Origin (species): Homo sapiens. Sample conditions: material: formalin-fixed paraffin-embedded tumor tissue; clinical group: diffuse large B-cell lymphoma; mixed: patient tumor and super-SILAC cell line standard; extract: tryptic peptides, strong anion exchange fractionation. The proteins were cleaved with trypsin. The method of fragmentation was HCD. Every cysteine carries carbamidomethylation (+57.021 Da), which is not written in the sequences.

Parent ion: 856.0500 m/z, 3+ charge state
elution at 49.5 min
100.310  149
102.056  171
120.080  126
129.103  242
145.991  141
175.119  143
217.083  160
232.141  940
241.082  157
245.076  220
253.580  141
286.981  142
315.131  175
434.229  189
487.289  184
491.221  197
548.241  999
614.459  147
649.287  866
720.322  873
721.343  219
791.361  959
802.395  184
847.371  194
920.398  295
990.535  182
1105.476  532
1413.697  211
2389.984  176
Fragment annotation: 102.06 = imm E; 175.12 = y1+; 217.08 = internal SE; 232.14 = y2+; 315.13 = internal GQE; 487.29 = b5+; 491.22 = y5+; 548.24 = y6+; 649.29 = y7+; 720.32 = y8+; 791.36 = y9+; 920.40 = y10+; 1105.48 = y12+
Possible sequences:
1) KTSGLGQEQEEGSEGQEAATGSGDGR picked at isotope +1 [0.75]
2) KTSGLGQ[Deamidated]EQEEGSEGQEAATGSGDGR [0.10]
The 1 Da shift has two readings: isotope or deamidation.
Source protein: Glutamate-rich protein 3 (ERICH3, Q5RHP9)
Residues: 1440-1465